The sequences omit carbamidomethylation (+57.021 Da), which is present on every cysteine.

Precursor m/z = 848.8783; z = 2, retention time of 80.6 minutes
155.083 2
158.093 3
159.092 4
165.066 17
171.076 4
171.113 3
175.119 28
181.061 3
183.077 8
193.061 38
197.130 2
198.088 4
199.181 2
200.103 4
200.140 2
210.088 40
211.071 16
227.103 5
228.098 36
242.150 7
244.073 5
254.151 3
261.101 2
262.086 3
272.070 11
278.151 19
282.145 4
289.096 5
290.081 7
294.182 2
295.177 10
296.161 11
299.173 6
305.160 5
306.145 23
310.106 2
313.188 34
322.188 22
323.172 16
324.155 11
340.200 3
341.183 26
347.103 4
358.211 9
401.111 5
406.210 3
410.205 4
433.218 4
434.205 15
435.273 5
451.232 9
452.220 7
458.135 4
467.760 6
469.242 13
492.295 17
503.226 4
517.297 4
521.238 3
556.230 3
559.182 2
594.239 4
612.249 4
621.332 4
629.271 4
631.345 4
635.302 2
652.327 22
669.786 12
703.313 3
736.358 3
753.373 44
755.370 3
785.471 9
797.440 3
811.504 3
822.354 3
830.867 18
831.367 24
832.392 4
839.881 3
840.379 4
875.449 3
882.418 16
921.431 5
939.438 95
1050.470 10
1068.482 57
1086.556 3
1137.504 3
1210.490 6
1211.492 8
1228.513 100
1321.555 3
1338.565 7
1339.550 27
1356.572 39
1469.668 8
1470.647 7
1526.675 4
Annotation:
175.119: y1
322.188: y2
435.273: y3
492.295: y4
652.327: y5
753.373: y6
882.418: y7
939.438: y8
1068.482: y9
1228.513: y10
1356.572: y11
1469.668: y12
1526.675: y13
171.076: b1
228.098: b2
341.183: b3
469.242: b4
629.271: b5
158.093: y1-NH3
305.160: y2-NH3
635.302: y5-NH3
921.431: y8-H2O
1050.470: y9-H2O
1211.492: y10-NH3
1338.565: y11-H2O
1339.550: y11-NH3
669.786: y11-H2O^2+
210.088: b2-H2O
211.071: b2-NH3
323.172: b3-H2O
324.155: b3-NH3
451.232: b4-H2O
452.220: b4-NH3
612.249: b5-NH3
200.103: a2
313.188: a3
171.113: internal GL
242.150: internal LQ
261.101: internal QC-CO
262.086: internal TC
272.070: internal CE-H2O
289.096: internal QC
290.081: internal CE
299.173: internal GLQ
347.103: internal CEG
What it could be:
#1 (+42.01)-QGLQCEGETCGLFR: low
Neutral mass: 1695.742 Da

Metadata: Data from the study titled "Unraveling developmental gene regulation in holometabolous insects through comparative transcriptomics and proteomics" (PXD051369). Sample origin: Bombyx mori. Recorded for this sample: material: whole animal; time: pupa, day 3 post-pupation; stage: pupa. Digestion of the proteins employed trypsin. Note that the data were acquired on Orbitrap Exploris 480 with HCD fragmentation.